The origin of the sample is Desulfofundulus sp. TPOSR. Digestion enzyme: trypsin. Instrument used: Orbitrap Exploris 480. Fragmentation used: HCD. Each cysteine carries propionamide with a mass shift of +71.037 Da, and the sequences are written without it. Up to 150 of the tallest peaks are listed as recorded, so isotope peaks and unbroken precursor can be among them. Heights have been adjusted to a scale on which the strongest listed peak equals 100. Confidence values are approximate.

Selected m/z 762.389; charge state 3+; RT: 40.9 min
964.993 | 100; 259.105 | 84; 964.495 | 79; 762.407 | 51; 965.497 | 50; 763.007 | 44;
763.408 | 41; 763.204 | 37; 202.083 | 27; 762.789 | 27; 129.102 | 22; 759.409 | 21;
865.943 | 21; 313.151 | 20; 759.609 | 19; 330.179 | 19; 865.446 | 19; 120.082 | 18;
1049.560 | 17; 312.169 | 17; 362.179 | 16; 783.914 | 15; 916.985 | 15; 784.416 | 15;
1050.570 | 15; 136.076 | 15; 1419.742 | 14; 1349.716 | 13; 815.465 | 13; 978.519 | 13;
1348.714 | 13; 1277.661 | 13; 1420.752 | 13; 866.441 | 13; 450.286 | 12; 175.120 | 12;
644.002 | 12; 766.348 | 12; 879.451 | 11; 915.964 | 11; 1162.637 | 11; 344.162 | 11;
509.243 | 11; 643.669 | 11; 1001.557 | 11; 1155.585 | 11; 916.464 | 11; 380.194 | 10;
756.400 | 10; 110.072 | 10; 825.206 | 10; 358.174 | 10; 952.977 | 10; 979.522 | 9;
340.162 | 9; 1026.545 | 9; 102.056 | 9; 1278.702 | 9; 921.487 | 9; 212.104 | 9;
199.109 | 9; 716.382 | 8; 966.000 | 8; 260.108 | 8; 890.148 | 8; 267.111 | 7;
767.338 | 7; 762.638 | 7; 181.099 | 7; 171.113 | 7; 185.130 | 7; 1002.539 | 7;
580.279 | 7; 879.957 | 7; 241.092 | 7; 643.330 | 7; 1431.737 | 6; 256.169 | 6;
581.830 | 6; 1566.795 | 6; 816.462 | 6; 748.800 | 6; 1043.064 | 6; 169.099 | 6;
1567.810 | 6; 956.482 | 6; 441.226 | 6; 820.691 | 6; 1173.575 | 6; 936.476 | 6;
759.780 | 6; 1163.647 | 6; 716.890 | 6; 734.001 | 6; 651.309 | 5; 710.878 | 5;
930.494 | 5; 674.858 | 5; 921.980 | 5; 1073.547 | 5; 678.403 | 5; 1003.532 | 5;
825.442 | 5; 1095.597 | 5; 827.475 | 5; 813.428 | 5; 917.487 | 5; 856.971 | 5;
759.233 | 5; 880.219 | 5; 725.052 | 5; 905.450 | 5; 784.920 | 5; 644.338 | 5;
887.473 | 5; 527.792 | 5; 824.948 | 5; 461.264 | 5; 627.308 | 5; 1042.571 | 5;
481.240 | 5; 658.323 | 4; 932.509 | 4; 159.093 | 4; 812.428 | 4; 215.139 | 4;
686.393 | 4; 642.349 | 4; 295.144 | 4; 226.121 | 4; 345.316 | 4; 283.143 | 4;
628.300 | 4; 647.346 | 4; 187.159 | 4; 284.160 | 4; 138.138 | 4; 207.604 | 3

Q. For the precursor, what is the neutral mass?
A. Computed: 2284.145 Da. Method: (m/z − 1.00728) × 3.

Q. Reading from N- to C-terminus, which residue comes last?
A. The residue is arginine (R).

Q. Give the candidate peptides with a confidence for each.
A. SNGVPTYFAADIAYHLDKFR
Certainty: secure

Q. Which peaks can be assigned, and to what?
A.
imm H	110.072
imm F	120.082
imm Y	136.076
int(PT-CO)	171.113
y1	175.120
int(PT-H2O)	181.099
int(IA)	185.130
int(PT)	199.109
b2	202.083
b3-H2O	241.092
b3	259.105
b3 isotope	260.108
a4	330.179
b4-H2O	340.162
b4	358.174
y3	450.286
int(PTYF)	509.243
int(PTYFA)	580.279
y9^2	581.830
y11^2	674.858
y5	678.403
y13^2	783.914
y13^2 isotope	784.416
y13^2 2nd isotope	784.920
y6	815.465
y6 isotope	816.462
y14^2	865.446
y14^2 isotope	865.943
y14^2 2nd isotope	866.441
y15^2	915.964
y15^2 isotope	916.464
y16^2	964.495
y16^2 isotope	964.993
y16^2 2nd isotope	965.497
y16^2 3rd isotope	966.000
y7	978.519
y7 isotope	979.522
y8	1049.560
y8 isotope	1050.570
y9	1162.637
y9 isotope	1163.647
y10	1277.661
y11	1348.714
y11 isotope	1349.716
y12	1419.742
y12 isotope	1420.752
y13	1566.795
y13 isotope	1567.810